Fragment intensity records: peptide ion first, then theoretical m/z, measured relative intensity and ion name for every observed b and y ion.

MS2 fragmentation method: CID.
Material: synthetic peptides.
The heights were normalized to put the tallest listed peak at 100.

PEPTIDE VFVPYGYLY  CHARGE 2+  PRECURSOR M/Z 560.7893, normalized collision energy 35
productMz: 182.081 | y: 46 | annotation: y(1)+;
productMz: 247.144 | y: 31 | annotation: b(2)+;
productMz: 295.165 | y: 41 | annotation: y(2)+;
productMz: 346.213 | y: 42 | annotation: b(3)+;
productMz: 443.265 | y: 7 | annotation: b(4)+;
productMz: 458.229 | y: 14 | annotation: y(3)+;
productMz: 515.250 | y: 28 | annotation: y(4)+;
productMz: 606.329 | y: 10 | annotation: b(5)+;
productMz: 663.350 | y: 5 | annotation: b(6)+;
productMz: 678.313 | y: 9 | annotation: y(5)+;
productMz: 775.366 | y: 100 | annotation: y(6)+;
productMz: 826.413 | y: 53 | annotation: b(7)+;
productMz: 874.435 | y: 2 | annotation: y(7)+;
productMz: 939.497 | y: 88 | annotation: b(8)+;
productMz: 1021.503 | y: 3 | annotation: y(8)+

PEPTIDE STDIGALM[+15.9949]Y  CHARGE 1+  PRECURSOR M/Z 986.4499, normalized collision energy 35
productMz: 304.114 | y: 1 | annotation: b(3)+;
productMz: 329.117 | y: 12 | annotation: y(2)+;
productMz: 417.198 | y: 2 | annotation: b(4)+;
productMz: 442.201 | y: 33 | annotation: y(3)+;
productMz: 474.219 | y: 2 | annotation: b(5)+;
productMz: 513.238 | y: 8 | annotation: y(4)+;
productMz: 545.257 | y: 13 | annotation: b(6)+;
productMz: 570.259 | y: 40 | annotation: y(5)+;
productMz: 658.341 | y: 58 | annotation: b(7)+;
productMz: 683.343 | y: 36 | annotation: y(6)+;
productMz: 798.370 | y: 20 | annotation: y(7)+;
productMz: 805.376 | y: 100 | annotation: b(8)+;
productMz: 899.418 | y: 1 | annotation: y(8)+

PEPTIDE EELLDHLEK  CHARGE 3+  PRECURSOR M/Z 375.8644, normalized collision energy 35
productMz: 147.113 | y: 2 | annotation: y(1)+;
productMz: 195.123 | y: 1 | annotation: y(3)++;
productMz: 259.092 | y: 1 | annotation: b(2)+;
productMz: 263.653 | y: 7 | annotation: y(4)++;
productMz: 276.155 | y: 1 | annotation: y(2)+;
productMz: 321.166 | y: 100 | annotation: y(5)++;
productMz: 369.177 | y: 6 | annotation: b(6)++;
productMz: 377.708 | y: 21 | annotation: y(6)++;
productMz: 389.239 | y: 1 | annotation: y(3)+;
productMz: 425.719 | y: 1 | annotation: b(7)++;
productMz: 434.250 | y: 45 | annotation: y(7)++;
productMz: 485.261 | y: 1 | annotation: b(4)+;
productMz: 490.240 | y: 3 | annotation: b(8)++;
productMz: 498.772 | y: 1 | annotation: y(8)++;
productMz: 526.298 | y: 4 | annotation: y(4)+;
productMz: 600.288 | y: 1 | annotation: b(5)+;
productMz: 641.325 | y: 3 | annotation: y(5)+;
productMz: 754.409 | y: 1 | annotation: y(6)+

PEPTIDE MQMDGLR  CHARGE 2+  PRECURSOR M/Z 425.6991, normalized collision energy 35
productMz: 175.119 | y: 2 | annotation: y(1)+;
productMz: 260.106 | y: 40 | annotation: b(2)+;
productMz: 288.203 | y: 1 | annotation: y(2)+;
productMz: 296.150 | y: 1 | annotation: y(5)++;
productMz: 345.224 | y: 7 | annotation: y(3)+;
productMz: 360.179 | y: 6 | annotation: y(6)++;
productMz: 391.147 | y: 6 | annotation: b(3)+;
productMz: 460.251 | y: 15 | annotation: y(4)+;
productMz: 506.174 | y: 3 | annotation: b(4)+;
productMz: 563.195 | y: 1 | annotation: b(5)+;
productMz: 591.292 | y: 100 | annotation: y(5)+;
productMz: 676.279 | y: 1 | annotation: b(6)+;
productMz: 719.350 | y: 15 | annotation: y(6)+

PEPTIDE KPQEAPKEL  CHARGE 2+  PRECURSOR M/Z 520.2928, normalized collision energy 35
productMz: 226.155 | y: 18 | annotation: b(2)+;
productMz: 261.145 | y: 5 | annotation: y(2)+;
productMz: 326.177 | y: 1 | annotation: b(6)++;
productMz: 354.214 | y: 3 | annotation: b(3)+;
productMz: 389.239 | y: 4 | annotation: y(3)+;
productMz: 390.224 | y: 13 | annotation: b(7)++;
productMz: 454.745 | y: 100 | annotation: b(8)++;
productMz: 456.245 | y: 20 | annotation: y(8)++;
productMz: 483.256 | y: 7 | annotation: b(4)+;
productMz: 486.292 | y: 18 | annotation: y(4)+;
productMz: 554.293 | y: 35 | annotation: b(5)+;
productMz: 557.329 | y: 8 | annotation: y(5)+;
productMz: 651.346 | y: 9 | annotation: b(6)+;
productMz: 686.372 | y: 4 | annotation: y(6)+;
productMz: 779.441 | y: 59 | annotation: b(7)+;
productMz: 814.430 | y: 4 | annotation: y(7)+;
productMz: 908.484 | y: 1 | annotation: b(8)+;
productMz: 911.483 | y: 13 | annotation: y(8)+

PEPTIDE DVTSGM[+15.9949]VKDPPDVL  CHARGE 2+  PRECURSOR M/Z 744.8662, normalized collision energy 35
productMz: 215.103 | y: 1 | annotation: b(2)+;
productMz: 231.170 | y: 1 | annotation: y(2)+;
productMz: 316.150 | y: 2 | annotation: b(3)+;
productMz: 346.197 | y: 1 | annotation: y(3)+;
productMz: 392.216 | y: 1 | annotation: y(7)++;
productMz: 403.182 | y: 1 | annotation: b(4)+;
productMz: 443.250 | y: 3 | annotation: y(4)+;
productMz: 460.204 | y: 1 | annotation: b(5)+;
productMz: 475.218 | y: 1 | annotation: b(9)++;
productMz: 515.268 | y: 1 | annotation: y(9)++;
productMz: 540.303 | y: 39 | annotation: y(5)+;
productMz: 572.271 | y: 10 | annotation: b(11)++;
productMz: 587.295 | y: 4 | annotation: y(11)++;
productMz: 607.239 | y: 5 | annotation: b(6)+;
productMz: 629.785 | y: 24 | annotation: b(12)++;
productMz: 637.818 | y: 19 | annotation: y(12)++;
productMz: 655.330 | y: 11 | annotation: y(6)+;
productMz: 679.319 | y: 100 | annotation: b(13)++;
productMz: 687.353 | y: 10 | annotation: y(13)++;
productMz: 706.308 | y: 14 | annotation: b(7)+;
productMz: 783.425 | y: 17 | annotation: y(7)+;
productMz: 834.403 | y: 9 | annotation: b(8)+;
productMz: 882.493 | y: 7 | annotation: y(8)+;
productMz: 949.430 | y: 42 | annotation: b(9)+;
productMz: 1029.529 | y: 2 | annotation: y(9)+;
productMz: 1046.482 | y: 4 | annotation: b(10)+;
productMz: 1086.550 | y: 6 | annotation: y(10)+;
productMz: 1143.535 | y: 1 | annotation: b(11)+;
productMz: 1173.582 | y: 4 | annotation: y(11)+;
productMz: 1258.562 | y: 5 | annotation: b(12)+;
productMz: 1274.630 | y: 2 | annotation: y(12)+;
productMz: 1357.630 | y: 1 | annotation: b(13)+

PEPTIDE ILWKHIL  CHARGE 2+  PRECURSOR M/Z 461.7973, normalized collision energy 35
productMz: 132.102 | y: 1 | annotation: y(1)+;
productMz: 227.175 | y: 22 | annotation: b(2)+;
productMz: 245.186 | y: 8 | annotation: y(2)+;
productMz: 271.178 | y: 1 | annotation: b(4)++;
productMz: 339.708 | y: 5 | annotation: b(5)++;
productMz: 348.713 | y: 18 | annotation: y(5)++;
productMz: 382.245 | y: 33 | annotation: y(3)+;
productMz: 396.250 | y: 48 | annotation: b(6)++;
productMz: 405.255 | y: 63 | annotation: y(6)++;
productMz: 413.255 | y: 4 | annotation: b(3)+;
productMz: 510.340 | y: 11 | annotation: y(4)+;
productMz: 541.350 | y: 3 | annotation: b(4)+;
productMz: 678.409 | y: 27 | annotation: b(5)+;
productMz: 696.419 | y: 100 | annotation: y(5)+;
productMz: 791.493 | y: 7 | annotation: b(6)+;
productMz: 809.503 | y: 12 | annotation: y(6)+

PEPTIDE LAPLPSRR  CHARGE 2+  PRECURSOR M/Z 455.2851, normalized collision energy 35
productMz: 175.119 | y: 7 | annotation: y(1)+;
productMz: 185.128 | y: 2 | annotation: b(2)+;
productMz: 258.156 | y: 14 | annotation: y(4)++;
productMz: 282.181 | y: 4 | annotation: b(3)+;
productMz: 314.698 | y: 2 | annotation: y(5)++;
productMz: 331.220 | y: 1 | annotation: y(2)+;
productMz: 363.224 | y: 100 | annotation: y(6)++;
productMz: 368.229 | y: 1 | annotation: b(7)++;
productMz: 395.265 | y: 2 | annotation: b(4)+;
productMz: 398.743 | y: 19 | annotation: y(7)++;
productMz: 418.252 | y: 1 | annotation: y(3)+;
productMz: 492.318 | y: 1 | annotation: b(5)+;
productMz: 515.305 | y: 27 | annotation: y(4)+;
productMz: 579.350 | y: 1 | annotation: b(6)+;
productMz: 628.389 | y: 2 | annotation: y(5)+;
productMz: 725.442 | y: 6 | annotation: y(6)+;
productMz: 735.451 | y: 5 | annotation: b(7)+;
productMz: 796.479 | y: 1 | annotation: y(7)+

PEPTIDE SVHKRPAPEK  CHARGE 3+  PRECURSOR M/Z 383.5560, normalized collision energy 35
productMz: 138.581 | y: 1 | annotation: y(2)++;
productMz: 147.113 | y: 11 | annotation: y(1)+;
productMz: 187.108 | y: 8 | annotation: b(2)+;
productMz: 271.153 | y: 3 | annotation: y(5)++;
productMz: 276.155 | y: 1 | annotation: y(2)+;
productMz: 304.685 | y: 21 | annotation: b(5)++;
productMz: 324.167 | y: 16 | annotation: b(3)+;
productMz: 349.203 | y: 8 | annotation: y(6)++;
productMz: 353.211 | y: 4 | annotation: b(6)++;
productMz: 373.208 | y: 19 | annotation: y(3)+;
productMz: 388.730 | y: 2 | annotation: b(7)++;
productMz: 413.251 | y: 23 | annotation: y(7)++;
productMz: 437.256 | y: 6 | annotation: b(8)++;
productMz: 452.262 | y: 6 | annotation: b(4)+;
productMz: 481.780 | y: 100 | annotation: y(8)++;
productMz: 501.778 | y: 46 | annotation: b(9)++;
productMz: 531.314 | y: 1 | annotation: y(9)++;
productMz: 541.298 | y: 5 | annotation: y(5)+;
productMz: 608.363 | y: 1 | annotation: b(5)+;
productMz: 697.399 | y: 2 | annotation: y(6)+;
productMz: 776.453 | y: 1 | annotation: b(7)+

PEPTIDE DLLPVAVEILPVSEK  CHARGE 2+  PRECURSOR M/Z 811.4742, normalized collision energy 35
productMz: 229.118 | y: 1 | annotation: b(2)+;
productMz: 276.155 | y: 1 | annotation: y(2)+;
productMz: 342.202 | y: 5 | annotation: b(3)+;
productMz: 363.187 | y: 4 | annotation: y(3)+;
productMz: 439.255 | y: 1 | annotation: b(4)+;
productMz: 462.256 | y: 1 | annotation: y(4)+;
productMz: 538.324 | y: 2 | annotation: b(5)+;
productMz: 559.309 | y: 56 | annotation: y(5)+;
productMz: 592.350 | y: 1 | annotation: y(11)++;
productMz: 609.361 | y: 9 | annotation: b(6)+;
productMz: 640.877 | y: 100 | annotation: y(12)++;
productMz: 672.393 | y: 23 | annotation: y(6)+;
productMz: 697.419 | y: 13 | annotation: y(13)++;
productMz: 708.429 | y: 13 | annotation: b(7)+;
productMz: 785.477 | y: 11 | annotation: y(7)+;
productMz: 837.472 | y: 6 | annotation: b(8)+;
productMz: 914.519 | y: 25 | annotation: y(8)+;
productMz: 950.556 | y: 21 | annotation: b(9)+;
productMz: 1013.588 | y: 15 | annotation: y(9)+;
productMz: 1063.640 | y: 39 | annotation: b(10)+;
productMz: 1084.625 | y: 12 | annotation: y(10)+;
productMz: 1160.693 | y: 1 | annotation: b(11)+;
productMz: 1183.693 | y: 1 | annotation: y(11)+;
productMz: 1259.761 | y: 3 | annotation: b(12)+;
productMz: 1280.746 | y: 35 | annotation: y(12)+;
productMz: 1346.793 | y: 1 | annotation: b(13)+;
productMz: 1393.830 | y: 1 | annotation: y(13)+;
productMz: 1475.836 | y: 1 | annotation: b(14)+

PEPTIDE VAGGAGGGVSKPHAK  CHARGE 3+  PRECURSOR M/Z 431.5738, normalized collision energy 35
productMz: 147.113 | y: 1 | annotation: y(1)+;
productMz: 171.113 | y: 8 | annotation: b(2)+;
productMz: 218.150 | y: 1 | annotation: y(2)+;
productMz: 228.134 | y: 1 | annotation: b(3)+;
productMz: 285.156 | y: 1 | annotation: b(4)+;
productMz: 334.198 | y: 1 | annotation: y(6)++;
productMz: 355.209 | y: 1 | annotation: y(3)+;
productMz: 356.193 | y: 1 | annotation: b(5)+;
productMz: 383.732 | y: 1 | annotation: y(7)++;
productMz: 413.214 | y: 1 | annotation: b(6)+;
productMz: 440.754 | y: 1 | annotation: y(9)++;
productMz: 452.262 | y: 1 | annotation: y(4)+;
productMz: 469.264 | y: 3 | annotation: y(10)++;
productMz: 469.756 | y: 3 | annotation: b(12)++;
productMz: 470.236 | y: 1 | annotation: b(7)+;
productMz: 504.783 | y: 2 | annotation: y(11)++;
productMz: 527.257 | y: 1 | annotation: b(8)+;
productMz: 533.294 | y: 3 | annotation: y(12)++;
productMz: 538.286 | y: 1 | annotation: b(13)++;
productMz: 561.804 | y: 100 | annotation: y(13)++;
productMz: 573.804 | y: 1 | annotation: b(14)++;
productMz: 580.357 | y: 1 | annotation: y(5)+;
productMz: 597.323 | y: 27 | annotation: y(14)++;
productMz: 667.389 | y: 1 | annotation: y(6)+

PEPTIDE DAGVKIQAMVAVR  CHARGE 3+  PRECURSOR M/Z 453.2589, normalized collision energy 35
productMz: 175.119 | y: 6 | annotation: y(1)+;
productMz: 187.071 | y: 11 | annotation: b(2)+;
productMz: 222.650 | y: 1 | annotation: y(4)++;
productMz: 236.132 | y: 1 | annotation: b(5)++;
productMz: 244.093 | y: 4 | annotation: b(3)+;
productMz: 274.187 | y: 6 | annotation: y(2)+;
productMz: 288.170 | y: 4 | annotation: y(5)++;
productMz: 343.161 | y: 8 | annotation: b(4)+;
productMz: 345.224 | y: 12 | annotation: y(3)+;
productMz: 392.222 | y: 8 | annotation: b(8)++;
productMz: 444.260 | y: 77 | annotation: y(8)++;
productMz: 444.293 | y: 77 | annotation: y(4)+;
productMz: 457.742 | y: 2 | annotation: b(9)++;
productMz: 471.256 | y: 6 | annotation: b(5)+;
productMz: 507.276 | y: 12 | annotation: b(10)++;
productMz: 508.308 | y: 17 | annotation: y(9)++;
productMz: 542.795 | y: 6 | annotation: b(11)++;
productMz: 557.842 | y: 12 | annotation: y(10)++;
productMz: 575.333 | y: 6 | annotation: y(5)+;
productMz: 586.353 | y: 100 | annotation: y(11)++;
productMz: 592.329 | y: 1 | annotation: b(12)++;
productMz: 621.871 | y: 3 | annotation: y(12)++;
productMz: 646.370 | y: 5 | annotation: y(6)+;
productMz: 712.399 | y: 1 | annotation: b(7)+;
productMz: 774.429 | y: 1 | annotation: y(7)+;
productMz: 783.436 | y: 6 | annotation: b(8)+;
productMz: 887.513 | y: 1 | annotation: y(8)+;
productMz: 914.476 | y: 3 | annotation: b(9)+

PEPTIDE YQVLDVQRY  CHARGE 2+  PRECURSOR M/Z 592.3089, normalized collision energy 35
productMz: 182.081 | y: 1 | annotation: y(1)+;
productMz: 283.158 | y: 1 | annotation: y(4)++;
productMz: 292.129 | y: 71 | annotation: b(2)+;
productMz: 338.182 | y: 13 | annotation: y(2)+;
productMz: 391.198 | y: 36 | annotation: b(3)+;
productMz: 397.214 | y: 1 | annotation: y(6)++;
productMz: 446.748 | y: 2 | annotation: y(7)++;
productMz: 466.241 | y: 19 | annotation: y(3)+;
productMz: 501.772 | y: 42 | annotation: b(8)++;
productMz: 504.282 | y: 11 | annotation: b(4)+;
productMz: 510.777 | y: 3 | annotation: y(8)++;
productMz: 565.309 | y: 17 | annotation: y(4)+;
productMz: 619.309 | y: 8 | annotation: b(5)+;
productMz: 680.336 | y: 45 | annotation: y(5)+;
productMz: 718.377 | y: 7 | annotation: b(6)+;
productMz: 793.420 | y: 75 | annotation: y(6)+;
productMz: 846.436 | y: 6 | annotation: b(7)+;
productMz: 892.489 | y: 100 | annotation: y(7)+;
productMz: 1002.537 | y: 2 | annotation: b(8)+;
productMz: 1020.547 | y: 1 | annotation: y(8)+